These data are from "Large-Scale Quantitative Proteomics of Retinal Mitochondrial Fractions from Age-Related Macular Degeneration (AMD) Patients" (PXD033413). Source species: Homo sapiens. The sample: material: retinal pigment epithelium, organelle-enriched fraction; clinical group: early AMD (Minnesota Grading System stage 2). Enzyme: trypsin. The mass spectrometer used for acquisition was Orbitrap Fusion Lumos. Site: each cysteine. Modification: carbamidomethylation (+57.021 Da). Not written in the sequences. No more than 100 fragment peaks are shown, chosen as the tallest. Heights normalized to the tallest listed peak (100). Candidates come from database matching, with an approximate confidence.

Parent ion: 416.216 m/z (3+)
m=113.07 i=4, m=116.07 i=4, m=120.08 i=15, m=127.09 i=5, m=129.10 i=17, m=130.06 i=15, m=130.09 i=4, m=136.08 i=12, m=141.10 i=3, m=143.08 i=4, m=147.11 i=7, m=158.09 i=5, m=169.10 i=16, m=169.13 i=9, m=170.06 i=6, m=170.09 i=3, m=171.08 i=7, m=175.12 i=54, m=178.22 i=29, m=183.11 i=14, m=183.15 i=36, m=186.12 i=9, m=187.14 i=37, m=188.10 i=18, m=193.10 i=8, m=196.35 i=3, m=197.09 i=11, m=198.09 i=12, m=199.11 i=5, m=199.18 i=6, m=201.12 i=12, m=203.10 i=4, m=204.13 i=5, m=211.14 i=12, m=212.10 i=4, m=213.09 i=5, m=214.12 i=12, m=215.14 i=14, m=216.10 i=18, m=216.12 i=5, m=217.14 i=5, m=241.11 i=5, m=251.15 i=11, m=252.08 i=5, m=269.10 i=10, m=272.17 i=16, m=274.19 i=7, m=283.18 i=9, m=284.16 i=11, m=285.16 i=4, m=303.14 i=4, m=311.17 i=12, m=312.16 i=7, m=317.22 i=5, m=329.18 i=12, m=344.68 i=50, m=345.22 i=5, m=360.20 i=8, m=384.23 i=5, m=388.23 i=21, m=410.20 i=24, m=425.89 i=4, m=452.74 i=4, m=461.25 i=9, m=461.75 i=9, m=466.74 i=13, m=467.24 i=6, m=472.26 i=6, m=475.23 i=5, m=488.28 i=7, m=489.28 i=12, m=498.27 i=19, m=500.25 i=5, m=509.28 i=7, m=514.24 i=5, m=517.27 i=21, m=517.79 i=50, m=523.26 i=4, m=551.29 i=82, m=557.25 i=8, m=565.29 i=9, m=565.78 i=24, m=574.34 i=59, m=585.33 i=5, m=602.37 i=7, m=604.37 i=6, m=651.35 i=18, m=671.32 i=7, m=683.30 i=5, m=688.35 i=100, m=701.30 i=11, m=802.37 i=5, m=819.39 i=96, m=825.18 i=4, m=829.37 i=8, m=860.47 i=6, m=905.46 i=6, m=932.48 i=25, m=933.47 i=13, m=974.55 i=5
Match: VNTLMHYNVR, 99%
Modifications: none
Chemical formula: C54H87N17O15S
Calculated mass: 1245.6288 Da
Explained intensity: 52%
Cleavages seen: 8 of 9
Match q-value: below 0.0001
Peak annotations: 136.08 [imm. Y], 158.09 [y1-17], 175.12 [y1], 186.12 [a2], 187.14 [TL-28 internal], 188.10 [NT-28 internal], 197.09 [b2-17], 198.09 [NT-18 internal], 214.12 [b2], 215.14 [TL internal], 216.10 [NT internal], 241.11 [MH-28 internal], 269.10 [MH internal], 274.19 [y2], 311.17 [NTL-18 internal], 329.18 [NTL internal], 344.68 [y5^2], 388.23 [y3], 410.20 [y6^2], 466.74 [y7^2], 514.24 [HYNV internal], 517.27 [y8^2], 551.29 [y4], 565.29 [y9-18^2], 565.78 [y9-17^2], 671.32 [y5-17], 688.35 [y5], 802.37 [y6-17], 819.39 [y6], 932.48 [y7]